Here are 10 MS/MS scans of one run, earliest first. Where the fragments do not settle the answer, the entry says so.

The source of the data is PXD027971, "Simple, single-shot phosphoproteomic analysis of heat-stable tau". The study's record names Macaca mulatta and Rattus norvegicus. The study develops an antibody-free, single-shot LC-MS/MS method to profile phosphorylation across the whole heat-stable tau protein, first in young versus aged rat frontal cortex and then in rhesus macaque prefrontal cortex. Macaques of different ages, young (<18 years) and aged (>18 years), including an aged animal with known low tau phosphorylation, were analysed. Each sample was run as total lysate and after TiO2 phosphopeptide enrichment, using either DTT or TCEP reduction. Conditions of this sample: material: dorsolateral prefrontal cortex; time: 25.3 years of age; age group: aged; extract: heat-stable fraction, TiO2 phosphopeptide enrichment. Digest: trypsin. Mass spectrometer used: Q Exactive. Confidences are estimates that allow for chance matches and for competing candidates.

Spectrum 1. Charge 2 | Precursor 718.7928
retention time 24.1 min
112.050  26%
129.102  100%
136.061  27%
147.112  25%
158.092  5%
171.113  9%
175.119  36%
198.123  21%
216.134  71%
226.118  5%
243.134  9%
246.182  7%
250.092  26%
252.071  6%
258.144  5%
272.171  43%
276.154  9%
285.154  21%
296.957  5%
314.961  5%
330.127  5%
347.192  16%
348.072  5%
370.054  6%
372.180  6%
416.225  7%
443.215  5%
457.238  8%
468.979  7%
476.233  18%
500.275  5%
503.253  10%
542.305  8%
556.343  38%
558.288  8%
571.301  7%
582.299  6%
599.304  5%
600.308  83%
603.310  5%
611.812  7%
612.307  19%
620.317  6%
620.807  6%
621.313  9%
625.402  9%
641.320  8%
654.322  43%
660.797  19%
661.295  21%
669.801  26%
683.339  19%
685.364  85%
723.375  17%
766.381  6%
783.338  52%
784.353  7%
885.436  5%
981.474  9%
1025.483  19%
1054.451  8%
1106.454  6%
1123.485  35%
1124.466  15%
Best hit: SKS[Phospho]ATTT[Phospho]PSGSPR [fairly high]
Explained peaks:
158.092  y1-NH3
175.119  y1
198.123  b2-H2O
216.134  b2
272.171  y2
285.154  b3-H3PO4
416.225  y4
457.238  b5-H3PO4
503.253  y5
558.288  b6-H3PO4
582.299  y6-H2O
600.308  y6
669.801  precursor-H3PO4²⁺
683.339  y7-H3PO4
885.436  y9-H3PO4
1054.451  y10
1123.485  y11-H3PO4

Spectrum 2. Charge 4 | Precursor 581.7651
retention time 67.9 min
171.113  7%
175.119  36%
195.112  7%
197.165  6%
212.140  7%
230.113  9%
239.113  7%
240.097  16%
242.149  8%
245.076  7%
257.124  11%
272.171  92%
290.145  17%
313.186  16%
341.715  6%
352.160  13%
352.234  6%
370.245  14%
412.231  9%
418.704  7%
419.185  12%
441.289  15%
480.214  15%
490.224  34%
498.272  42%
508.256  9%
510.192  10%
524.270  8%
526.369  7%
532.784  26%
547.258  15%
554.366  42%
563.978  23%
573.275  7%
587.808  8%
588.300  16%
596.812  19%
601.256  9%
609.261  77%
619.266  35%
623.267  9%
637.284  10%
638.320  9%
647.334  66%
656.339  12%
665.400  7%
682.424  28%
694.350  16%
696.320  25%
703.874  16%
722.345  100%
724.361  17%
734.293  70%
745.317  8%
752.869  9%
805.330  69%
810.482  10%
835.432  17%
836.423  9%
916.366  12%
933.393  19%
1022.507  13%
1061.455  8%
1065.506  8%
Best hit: VDHGAEIITQS[Phospho]PGRSSVAS[Phospho]PR [medium] / VDHGAEIIT[Phospho]QSPGRSSVAS[Phospho]PR [very low]
Explained peaks, assuming the first:
175.119  y1
272.171  y2
352.160  b3
412.231  y4-H3PO4
480.214  b5
490.224  y9-NH3²⁺
498.272  y10-H3PO4²⁺
510.192  int(ITQS[Phospho])
547.258  y10²⁺
609.261  b6
694.350  a7
696.320  y6
722.345  b7
745.317  y13²⁺
752.869  y14-H3PO4²⁺
835.432  b8

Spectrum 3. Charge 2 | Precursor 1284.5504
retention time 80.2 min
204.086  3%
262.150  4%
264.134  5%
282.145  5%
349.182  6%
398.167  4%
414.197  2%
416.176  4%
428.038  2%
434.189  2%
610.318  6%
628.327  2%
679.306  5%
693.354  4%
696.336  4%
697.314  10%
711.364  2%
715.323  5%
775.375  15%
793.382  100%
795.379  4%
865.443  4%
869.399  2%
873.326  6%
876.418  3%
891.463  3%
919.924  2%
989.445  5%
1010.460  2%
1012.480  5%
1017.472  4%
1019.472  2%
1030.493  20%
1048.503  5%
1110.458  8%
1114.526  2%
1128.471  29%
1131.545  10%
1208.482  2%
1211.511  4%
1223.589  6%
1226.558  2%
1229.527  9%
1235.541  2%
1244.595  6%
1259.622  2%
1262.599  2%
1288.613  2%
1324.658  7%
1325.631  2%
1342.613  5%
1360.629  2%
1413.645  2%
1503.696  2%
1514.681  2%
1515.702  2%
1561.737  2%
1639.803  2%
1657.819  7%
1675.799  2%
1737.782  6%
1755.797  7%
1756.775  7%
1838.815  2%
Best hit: SGTSTPTT[Phospho]PGSTAITPGT[Phospho]PPSYSSR [fairly high]
Explained peaks:
262.150  y2
264.134  int(PPS-H2O)
282.145  int(PPS)
349.182  y3
414.197  int(PGSTA)
416.176  b5-H2O
434.189  b5
679.306  y6-NH3
696.336  y6
715.323  b8-H3PO4
775.375  y7-H2O
793.382  y7
869.399  b10-H3PO4
876.418  y8-H3PO4
919.924  y18-H3PO4²⁺
1030.493  y10-H3PO4
1110.458  y10-H2O
1128.471  y10
1131.545  y11-H3PO4
1208.482  b13-H2O
1211.511  y11-H2O
1229.527  y11
1235.541  precursor-H3PO4²⁺
1342.613  y12
1413.645  y13
1514.681  y14
1657.819  y17-H3PO4
1737.782  y17-H2O
1755.797  y17
1838.815  y18-H3PO4

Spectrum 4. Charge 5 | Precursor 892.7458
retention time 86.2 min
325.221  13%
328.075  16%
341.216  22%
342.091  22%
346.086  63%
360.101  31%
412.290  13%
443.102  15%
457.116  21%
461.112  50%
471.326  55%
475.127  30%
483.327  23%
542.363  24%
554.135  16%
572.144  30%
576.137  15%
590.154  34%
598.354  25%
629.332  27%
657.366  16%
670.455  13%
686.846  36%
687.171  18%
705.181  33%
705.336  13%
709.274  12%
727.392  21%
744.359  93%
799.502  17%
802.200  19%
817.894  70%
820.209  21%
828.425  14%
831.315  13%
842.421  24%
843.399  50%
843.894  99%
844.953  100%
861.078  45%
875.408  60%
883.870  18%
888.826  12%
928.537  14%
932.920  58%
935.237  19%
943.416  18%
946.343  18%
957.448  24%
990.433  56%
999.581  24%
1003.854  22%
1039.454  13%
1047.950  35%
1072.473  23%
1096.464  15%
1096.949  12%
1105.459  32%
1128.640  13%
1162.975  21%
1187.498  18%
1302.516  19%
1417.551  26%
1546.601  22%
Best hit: no reliable match

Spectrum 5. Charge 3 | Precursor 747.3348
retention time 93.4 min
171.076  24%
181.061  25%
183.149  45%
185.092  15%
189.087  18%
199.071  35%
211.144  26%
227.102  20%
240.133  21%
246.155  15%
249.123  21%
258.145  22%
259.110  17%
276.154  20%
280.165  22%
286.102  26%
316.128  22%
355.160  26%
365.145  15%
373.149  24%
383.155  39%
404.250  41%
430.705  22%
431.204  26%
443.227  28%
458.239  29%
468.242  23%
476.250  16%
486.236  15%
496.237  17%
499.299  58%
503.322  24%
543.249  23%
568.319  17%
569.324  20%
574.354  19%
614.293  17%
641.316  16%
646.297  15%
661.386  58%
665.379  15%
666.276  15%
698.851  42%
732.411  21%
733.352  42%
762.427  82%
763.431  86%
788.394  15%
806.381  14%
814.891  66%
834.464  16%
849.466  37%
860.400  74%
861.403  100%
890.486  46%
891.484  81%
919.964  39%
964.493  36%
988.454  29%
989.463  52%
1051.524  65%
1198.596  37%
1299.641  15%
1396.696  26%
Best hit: ESSPLYS[Phospho]PTFSDSTSAVKEK [fairly high]
Explained peaks:
183.149  int(PL-CO)
185.092  int(SP)
189.087  a2
199.071  b2-H2O
211.144  int(PL)
249.123  int(TF)
258.145  y2-H2O
276.154  y2
286.102  b3-H2O
383.155  b4-H2O
404.250  y3
496.237  b5-H2O
503.322  y4
574.354  y5
641.316  y12-H2O²⁺
646.297  y17³⁺
661.386  y6
698.851  y13²⁺
733.352  y14-H3PO4²⁺
762.427  y7
814.891  y15-H3PO4²⁺
849.466  y8
919.964  y17-H3PO4²⁺
964.493  y9
1051.524  y10
1198.596  y11
1299.641  y12
1396.696  y13

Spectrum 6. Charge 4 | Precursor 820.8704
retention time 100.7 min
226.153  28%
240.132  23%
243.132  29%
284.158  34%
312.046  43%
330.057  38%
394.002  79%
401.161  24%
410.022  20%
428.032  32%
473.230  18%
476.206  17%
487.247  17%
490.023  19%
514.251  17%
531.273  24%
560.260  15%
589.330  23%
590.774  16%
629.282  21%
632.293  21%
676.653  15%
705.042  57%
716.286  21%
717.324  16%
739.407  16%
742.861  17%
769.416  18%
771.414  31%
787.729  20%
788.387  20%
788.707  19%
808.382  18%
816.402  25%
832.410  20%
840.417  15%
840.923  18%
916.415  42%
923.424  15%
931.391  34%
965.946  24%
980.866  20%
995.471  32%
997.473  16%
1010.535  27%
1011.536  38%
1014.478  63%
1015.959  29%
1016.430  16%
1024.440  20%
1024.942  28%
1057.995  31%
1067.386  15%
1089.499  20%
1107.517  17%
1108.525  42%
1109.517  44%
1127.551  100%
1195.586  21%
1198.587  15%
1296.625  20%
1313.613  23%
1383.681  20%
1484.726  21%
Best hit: SEKQSS[Phospho]PDQVSPVSEMTSTSLYQDKQEGK [fairly high]
Explained peaks:
284.158  int(VSP)
473.230  b4
560.260  b5
589.330  y5
629.282  b6-H3PO4
676.653  y18³⁺
742.861  y13²⁺
808.382  y14²⁺
832.410  y7
916.415  y16²⁺
965.946  y17²⁺
995.471  y8
1014.478  y18²⁺
1057.995  y19²⁺
1067.386  b9
1107.517  y20²⁺
1195.586  y10
1296.625  y11
1383.681  y12
1484.726  y13

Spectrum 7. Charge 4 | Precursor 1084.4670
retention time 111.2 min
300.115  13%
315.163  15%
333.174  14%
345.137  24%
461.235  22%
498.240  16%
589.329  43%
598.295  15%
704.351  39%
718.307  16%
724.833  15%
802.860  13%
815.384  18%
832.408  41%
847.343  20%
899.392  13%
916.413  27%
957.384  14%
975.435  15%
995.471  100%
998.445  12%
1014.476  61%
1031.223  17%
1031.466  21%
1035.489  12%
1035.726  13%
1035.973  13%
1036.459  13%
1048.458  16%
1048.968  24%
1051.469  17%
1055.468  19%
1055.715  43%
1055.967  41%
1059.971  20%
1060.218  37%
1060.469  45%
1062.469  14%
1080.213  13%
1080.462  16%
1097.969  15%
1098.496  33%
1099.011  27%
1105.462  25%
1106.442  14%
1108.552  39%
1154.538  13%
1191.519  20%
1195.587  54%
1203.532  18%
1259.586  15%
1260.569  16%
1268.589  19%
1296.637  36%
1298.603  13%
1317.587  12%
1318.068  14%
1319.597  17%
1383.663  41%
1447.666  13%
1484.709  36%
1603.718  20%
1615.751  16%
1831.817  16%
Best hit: unidentified

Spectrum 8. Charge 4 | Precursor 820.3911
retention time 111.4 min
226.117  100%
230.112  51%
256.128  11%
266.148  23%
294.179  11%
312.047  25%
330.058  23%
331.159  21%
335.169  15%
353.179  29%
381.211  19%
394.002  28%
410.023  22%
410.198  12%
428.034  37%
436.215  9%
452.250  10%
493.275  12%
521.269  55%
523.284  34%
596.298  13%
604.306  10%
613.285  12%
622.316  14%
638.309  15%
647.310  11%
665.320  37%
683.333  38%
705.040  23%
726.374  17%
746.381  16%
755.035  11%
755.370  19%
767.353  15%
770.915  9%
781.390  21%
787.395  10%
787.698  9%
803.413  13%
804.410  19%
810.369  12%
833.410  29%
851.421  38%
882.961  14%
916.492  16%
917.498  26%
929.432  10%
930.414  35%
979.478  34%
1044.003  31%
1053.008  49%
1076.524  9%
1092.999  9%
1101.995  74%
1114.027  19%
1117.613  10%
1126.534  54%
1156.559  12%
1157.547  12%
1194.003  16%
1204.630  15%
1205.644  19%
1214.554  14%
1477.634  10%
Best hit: TQTPPASPAPQPTEERLPSS[Phospho]PVYEDAASFK [medium] / TQTPPASPAPQPTEERLPS[Phospho]SPVYEDAASFK [very low]
Explained peaks, assuming the first:
226.117  int(PQ)
230.112  b2
256.128  int(PAS)
266.148  int(PPA)
294.179  y2
331.159  b3
353.179  int(PPAS)
381.211  y3
410.198  b4-H2O
452.250  y4
521.269  int(PPASPA)
523.284  y5
596.298  b6
638.309  y6
665.320  b7-H2O
683.333  b7
726.374  int(PTEERL)
767.353  y7
833.410  b9-H2O
851.421  b9
930.414  y8
1053.008  y19-H3PO4²⁺
1076.524  b11
1092.999  y19-H2O²⁺
1101.995  y19²⁺
1126.534  y10
1156.559  b12-NH3
1214.554  y21²⁺

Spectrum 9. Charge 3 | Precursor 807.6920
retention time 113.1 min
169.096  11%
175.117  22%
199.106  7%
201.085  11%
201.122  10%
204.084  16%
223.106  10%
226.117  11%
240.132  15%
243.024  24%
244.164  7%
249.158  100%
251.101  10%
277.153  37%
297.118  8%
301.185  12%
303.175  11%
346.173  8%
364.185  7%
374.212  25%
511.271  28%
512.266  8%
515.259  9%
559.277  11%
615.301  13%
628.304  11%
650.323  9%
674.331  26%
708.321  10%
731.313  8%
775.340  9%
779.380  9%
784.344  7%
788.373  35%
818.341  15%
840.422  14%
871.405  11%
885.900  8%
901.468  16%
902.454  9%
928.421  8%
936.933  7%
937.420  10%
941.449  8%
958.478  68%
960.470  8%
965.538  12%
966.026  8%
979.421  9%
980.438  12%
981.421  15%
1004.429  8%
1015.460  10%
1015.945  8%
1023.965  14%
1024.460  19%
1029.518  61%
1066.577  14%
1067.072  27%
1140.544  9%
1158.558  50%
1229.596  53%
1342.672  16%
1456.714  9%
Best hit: LYSSMS[Phospho]DTNLAEAGLNYHAQR [fairly high]
Explained peaks:
175.117  y1
201.085  int(AE)
223.106  int(YS-CO)
249.158  a2
251.101  int(YS)
277.153  b2
303.175  y2
346.173  b3-H2O
364.185  b3
374.212  y3
511.271  y4
515.259  y9²⁺
615.301  y11²⁺
674.331  y5
779.380  y14²⁺
788.373  y6
871.405  y16-H3PO4²⁺
901.468  y7
936.933  y17-H3PO4²⁺
941.449  y8-NH3
958.478  y8
980.438  y18-H3PO4²⁺
1023.965  y19-H3PO4²⁺
1024.460  y19-H3PO4²⁺ 13C
1029.518  y9
1140.544  y10-H2O
1158.558  y10
1229.596  y11
1342.672  y12
1456.714  y13

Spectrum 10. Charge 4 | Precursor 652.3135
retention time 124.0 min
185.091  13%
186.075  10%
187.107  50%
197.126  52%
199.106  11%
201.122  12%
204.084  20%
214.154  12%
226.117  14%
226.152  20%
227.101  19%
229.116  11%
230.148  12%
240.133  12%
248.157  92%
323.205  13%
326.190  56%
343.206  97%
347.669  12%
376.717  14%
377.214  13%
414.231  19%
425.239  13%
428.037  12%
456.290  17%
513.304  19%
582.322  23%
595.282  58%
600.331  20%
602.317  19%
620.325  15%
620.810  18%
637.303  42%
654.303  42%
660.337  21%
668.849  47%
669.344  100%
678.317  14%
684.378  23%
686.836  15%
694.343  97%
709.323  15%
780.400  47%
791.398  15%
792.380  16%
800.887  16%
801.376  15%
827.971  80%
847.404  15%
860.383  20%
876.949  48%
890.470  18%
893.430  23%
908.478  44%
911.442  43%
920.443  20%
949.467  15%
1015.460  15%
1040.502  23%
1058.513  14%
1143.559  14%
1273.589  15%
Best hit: KLGDVS[Phospho]PTQIDVSQFGSFKEDTK [medium] / KLGDVSPT[Phospho]QIDVSQFGSFKEDTK [very low]
Explained peaks, assuming the first:
199.106  b4-NH3²⁺
230.148  y2-H2O
248.157  y2
414.231  b4
513.304  b5
582.322  b6-H3PO4
602.317  y5-H2O
620.325  y5
637.303  y11²⁺
678.317  y12-NH3²⁺
686.836  y12²⁺
792.380  y14-NH3²⁺
800.887  y14²⁺
860.383  b8-H2O
893.430  y8-H2O
908.478  b9-H3PO4
911.442  y8
920.443  b17²⁺
1040.502  y9-H2O
1058.513  y9
1273.589  y11